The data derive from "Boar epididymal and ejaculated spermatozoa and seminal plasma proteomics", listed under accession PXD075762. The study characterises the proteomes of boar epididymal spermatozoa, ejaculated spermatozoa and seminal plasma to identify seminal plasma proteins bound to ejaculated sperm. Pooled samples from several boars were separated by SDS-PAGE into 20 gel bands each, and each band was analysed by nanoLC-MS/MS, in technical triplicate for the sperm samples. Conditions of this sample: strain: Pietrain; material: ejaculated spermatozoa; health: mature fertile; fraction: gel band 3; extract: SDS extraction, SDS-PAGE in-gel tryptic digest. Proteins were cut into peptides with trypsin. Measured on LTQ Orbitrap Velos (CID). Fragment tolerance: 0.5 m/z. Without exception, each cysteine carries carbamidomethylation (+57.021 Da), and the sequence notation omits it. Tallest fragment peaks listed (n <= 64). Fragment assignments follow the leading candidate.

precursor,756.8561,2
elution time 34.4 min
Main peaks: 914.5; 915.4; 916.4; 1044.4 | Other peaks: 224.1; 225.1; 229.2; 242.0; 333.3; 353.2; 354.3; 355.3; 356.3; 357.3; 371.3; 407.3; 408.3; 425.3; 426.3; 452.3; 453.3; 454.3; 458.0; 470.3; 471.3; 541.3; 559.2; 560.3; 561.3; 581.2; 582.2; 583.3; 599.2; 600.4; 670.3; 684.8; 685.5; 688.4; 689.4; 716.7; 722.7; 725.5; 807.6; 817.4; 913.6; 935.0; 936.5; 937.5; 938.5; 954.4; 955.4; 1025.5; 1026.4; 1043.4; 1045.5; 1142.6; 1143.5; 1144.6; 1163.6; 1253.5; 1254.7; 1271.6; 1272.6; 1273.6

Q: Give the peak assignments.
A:
m/z 224.1: b2-H2O
m/z 225.1: b2-NH3
m/z 242.0: b2
m/z 333.3: y3
m/z 353.2: b3-H2O
m/z 354.3: b3-NH3
m/z 355.3: b3-NH3 isotope
m/z 371.3: b3
m/z 452.3: b4-H2O
m/z 453.3: b4-NH3
m/z 470.3: b4
m/z 471.3: b4 isotope
m/z 541.3: y5-H2O
m/z 559.2: y5
m/z 560.3: y5 isotope
m/z 581.2: b5-H2O
m/z 582.2: b5-NH3
m/z 583.3: b5-NH3 isotope
m/z 599.2: b5
m/z 670.3: y6-H2O
m/z 688.4: y6
m/z 807.6: b7-H2O
m/z 817.4: y7
m/z 914.5: y8
m/z 936.5: b8-H2O
m/z 937.5: b8-NH3
m/z 938.5: b8-NH3 isotope
m/z 954.4: b8
m/z 1025.5: y9-H2O
m/z 1026.4: y9-NH3
m/z 1043.4: y9
m/z 1142.6: y10
m/z 1163.6: b10-NH3
m/z 1253.5: y11-H2O
m/z 1271.6: y11

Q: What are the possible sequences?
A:
1) QLEVEPEEPEGEK [99%]

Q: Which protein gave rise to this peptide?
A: Lon protease homolog, mitochondrial (LONP1, A0A8D1J7Z7), residues 220 to 232.